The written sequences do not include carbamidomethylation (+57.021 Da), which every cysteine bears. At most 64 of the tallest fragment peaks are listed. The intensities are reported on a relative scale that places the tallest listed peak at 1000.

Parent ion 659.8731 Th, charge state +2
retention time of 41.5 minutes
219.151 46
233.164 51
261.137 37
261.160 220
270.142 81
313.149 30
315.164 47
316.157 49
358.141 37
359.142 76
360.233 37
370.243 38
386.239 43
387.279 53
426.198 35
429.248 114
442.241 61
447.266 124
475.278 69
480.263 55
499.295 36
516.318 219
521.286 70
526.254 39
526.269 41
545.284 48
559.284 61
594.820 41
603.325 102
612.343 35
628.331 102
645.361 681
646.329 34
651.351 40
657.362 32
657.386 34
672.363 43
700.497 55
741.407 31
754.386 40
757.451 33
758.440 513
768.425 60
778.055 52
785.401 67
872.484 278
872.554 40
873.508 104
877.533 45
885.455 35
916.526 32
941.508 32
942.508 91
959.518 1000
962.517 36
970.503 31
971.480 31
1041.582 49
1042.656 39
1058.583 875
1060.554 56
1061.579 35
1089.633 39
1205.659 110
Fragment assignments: y3 +VIR = 387.279; y4 +E = 516.318; y5 +E = 645.361; y6 +I = 758.440; y7 +N = 872.484; y8 +S = 959.518; y8(2+) = 480.263; y9 +V = 1058.583; y10 +F = 1205.659; y10(2+) = 603.325; b2 +IF = 261.160; b3 +V = 360.233; b4 +S = 447.266; y3-NH3 = 370.243; y4-NH3 = 499.295; y5-NH3 = 628.331; y6-NH3 = 741.407; y8-H2O = 941.508; y9-NH3(2+) = 521.286; y10-NH3(2+) = 594.820; b4-H2O = 429.248; b6-NH3 = 657.362; a2 = 233.164; p-NH3(2+) = 651.351
ID: IFVSNIEEVIR
Certainty: 0.99
Mods: none
Chemical formula: C60H99N15O18
Calculated monoisotopic mass: 1317.7293 Da
Mass error: +1.8 ppm
Species: Brucella abortus
Measured neutral mass: 1317.732 Da
Residues the ladder does not order: V9-R11

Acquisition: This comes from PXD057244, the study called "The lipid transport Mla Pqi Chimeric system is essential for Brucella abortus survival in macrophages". Species: Brucella abortus. Experimental condition: material: cell lysate; extract: Strep-tag affinity pull-down of MpcA (MagStrep XT beads). Peptides were produced with trypsin as the protease. Recorded on timsTOF Pro.